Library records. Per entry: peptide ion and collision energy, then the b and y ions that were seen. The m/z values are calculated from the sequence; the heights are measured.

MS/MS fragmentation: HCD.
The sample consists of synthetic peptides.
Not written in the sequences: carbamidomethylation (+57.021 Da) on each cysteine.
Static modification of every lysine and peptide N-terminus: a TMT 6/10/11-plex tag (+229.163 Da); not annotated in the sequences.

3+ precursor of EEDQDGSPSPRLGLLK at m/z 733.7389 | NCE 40
1353.8416 6% [y11]
1209.7881 12% [y9]
1174.5061 13% [b9]
990.4213 40% [b7]
921.0020 11% [y15²⁺]
912.4705 8% [b15²⁺]
903.3893 23% [b6]
856.4807 12% [y14²⁺]
855.9285 4% [b14²⁺]
846.3679 71% [b5]
798.9672 27% [y13²⁺]
772.5494 27% [y5]
734.9379 4% [y12²⁺]
731.3409 10% [b4]
714.3336 6% [b11²⁺]
677.4244 100% [y11²⁺]
659.4653 36% [y4]
648.9137 3% [y10²⁺]
605.3976 20% [y9²⁺]
603.2823 78% [b3]
602.4438 11% [y3]
513.3553 12% [y7²⁺]
489.3598 28% [y2]
488.2554 20% [b2]
376.2757 47% [y1]
359.2128 31% [b1]

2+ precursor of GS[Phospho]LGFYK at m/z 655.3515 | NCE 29
934.4273 14% [b6]
856.5130 100% [y5]
771.3640 24% [b5]
743.4290 93% [y4]
686.4075 32% [y3]
624.2955 14% [b4]
567.2741 9% [b3]
539.3391 69% [y2]
454.1900 63% [b2]
376.2757 81% [y1]
287.1917 46% [b1]

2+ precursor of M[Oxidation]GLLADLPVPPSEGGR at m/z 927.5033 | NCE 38
1477.8009 7% [y15]
1420.7794 2% [y14]
1307.6954 10% [y13]
1194.6113 13% [y12]
1155.6646 2% [b9]
1123.5742 14% [y11]
1056.5961 2% [b8]
1008.5472 100% [y10]
959.5433 7% [b7]
846.4592 19% [b6]
798.4105 4% [y8]
731.4323 4% [b5]
699.3420 76% [y7]
660.3952 8% [b4]
602.2892 11% [y6]
547.3112 12% [b3]
505.2365 3% [y5]
434.2271 6% [b2]
418.2045 5% [y4]
377.2056 9% [b1]
289.1619 34% [y3]
232.1404 3% [y2]
175.1190 14% [y1]

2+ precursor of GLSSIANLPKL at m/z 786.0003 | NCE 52
872.5039 20% [b7]
758.4610 26% [b6]
699.4966 3% [y4]
687.4238 38% [b5]
586.4125 35% [y3]
574.3398 100% [b4]
489.3598 13% [y2]
487.3078 69% [b3]
400.2757 55% [b2]
287.1917 95% [b1]

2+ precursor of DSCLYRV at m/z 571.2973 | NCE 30
868.4072 22% [b5]
797.3975 37% [y6]
710.3654 5% [y5]
705.3439 67% [b4]
592.2598 51% [b3]
550.3348 4% [y4]
512.7578 100% [b6²⁺]
437.2507 6% [y3]
432.2292 7% [b2]
345.1971 73% [b1]
274.1874 9% [y2]
118.0863 9% [y1]

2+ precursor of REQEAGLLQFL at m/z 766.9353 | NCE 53
1126.6418 4% [b8]
1013.5577 8% [b7]
900.4736 94% [b6]
843.4522 31% [b5]
772.4151 55% [b4]
643.3725 22% [b3]
515.3139 69% [b2]
507.2825 12% [b7²⁺]
450.7405 100% [b6²⁺]
422.2297 53% [b5²⁺]
386.2713 61% [b1]
279.1703 20% [y2]
132.1019 37% [y1]

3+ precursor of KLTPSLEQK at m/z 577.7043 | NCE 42
1031.5934 9% [y7]
930.5458 63% [y6]
833.4930 21% [y5]
801.5599 15% [b3]
746.4610 20% [y4]
700.5121 17% [b2]
633.3769 47% [y3]
614.3893 27% [b7²⁺]
587.4281 35% [b1]
549.8680 14% [b6²⁺]
504.3343 49% [y2]
493.3260 53% [b5²⁺]
401.2836 72% [b3²⁺]
376.2757 100% [y1]
350.7597 56% [b2²⁺]
294.2177 53% [b1²⁺]

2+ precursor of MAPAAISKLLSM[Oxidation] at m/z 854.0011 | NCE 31
1346.7915 3% [y11]
1275.7544 9% [y10]
1178.7017 1% [y9]
1107.6646 2% [y8]
1036.6274 2% [y7]
923.5433 6% [y6]
871.4909 3% [b7]
836.5113 3% [y5]
784.4589 11% [b6]
771.4781 38% [b11²⁺]
727.9621 62% [b10²⁺]
673.8994 2% [y11²⁺]
671.4200 41% [b9²⁺]
638.3808 2% [y10²⁺]
614.8781 21% [b8²⁺]
600.3377 8% [b4]
529.3006 2% [b3]
479.2534 1% [y4]
432.2478 100% [b2]
366.1693 1% [y3]
361.2107 59% [b1]
253.0853 3% [y2]
166.0532 2% [y1]